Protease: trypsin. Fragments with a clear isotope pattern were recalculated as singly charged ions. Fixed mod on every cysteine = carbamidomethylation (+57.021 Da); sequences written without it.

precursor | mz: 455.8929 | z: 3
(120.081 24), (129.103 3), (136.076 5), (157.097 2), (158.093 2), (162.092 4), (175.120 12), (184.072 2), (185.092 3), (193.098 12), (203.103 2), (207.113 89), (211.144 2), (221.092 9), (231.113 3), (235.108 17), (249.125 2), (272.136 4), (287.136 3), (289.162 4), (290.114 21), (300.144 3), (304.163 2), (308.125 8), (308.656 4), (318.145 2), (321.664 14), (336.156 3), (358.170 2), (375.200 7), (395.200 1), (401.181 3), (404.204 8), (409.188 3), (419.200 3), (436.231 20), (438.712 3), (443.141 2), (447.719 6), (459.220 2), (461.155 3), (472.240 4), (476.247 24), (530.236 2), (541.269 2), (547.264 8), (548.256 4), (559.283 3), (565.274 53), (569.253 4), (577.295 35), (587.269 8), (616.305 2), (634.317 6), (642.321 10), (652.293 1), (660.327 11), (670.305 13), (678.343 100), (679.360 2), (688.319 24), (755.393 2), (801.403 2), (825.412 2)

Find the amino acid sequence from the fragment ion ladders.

Charge 3+ and m/z 455.8929 put the neutral mass of the precursor at 1364.657 Da.

Series: y; read from: C-terminus; start: water plus a proton (19.018):
y1 175.120: +156.102 = R
y2 289.162: +114.042 = N
y3 436.231: +147.069 = F
y4 565.274: +129.043 = E
From the last y ion to the whole peptide (MH+): 800.39 = a stretch that the mass alone does not identify

The b series is read from the N-terminus and starts from a proton (1.007):
b(n) 472.240: +471.233 = a stretch that the mass alone does not identify
b(n) 587.269: +115.029 = D
b(n) 688.319: +101.050 = T
b(n) 801.403: +113.084 = L/I

Reading, N- to C-terminus: {471.233}DTLEFNR (unresolved stretches are given as masses). L is written for L/I.

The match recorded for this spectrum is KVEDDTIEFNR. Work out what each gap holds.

Gap 471.233 -> KVED (471.233)
Whole peptide: calculated 1364.657 Da, measured 1364.657.

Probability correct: 99%
Ions assigned:
- y4, 565.274
- imm F, 120.081
- b6, 688.319
- y3, 436.231
- b6-H2O, 670.305
- y1, 175.120
- b5, 587.269
- y4-H2O, 547.264
- y7++, 447.719
- y2-NH3, 272.136
- b4, 472.240
- y2, 289.162
- b5-H2O, 569.253
- y4-NH3, 548.256
- y7-H2O++, 438.712
- y3-NH3, 419.200
- EDDT internal, 461.155
- b7, 801.403
- y1-NH3, 158.093
- b2-NH3, 211.144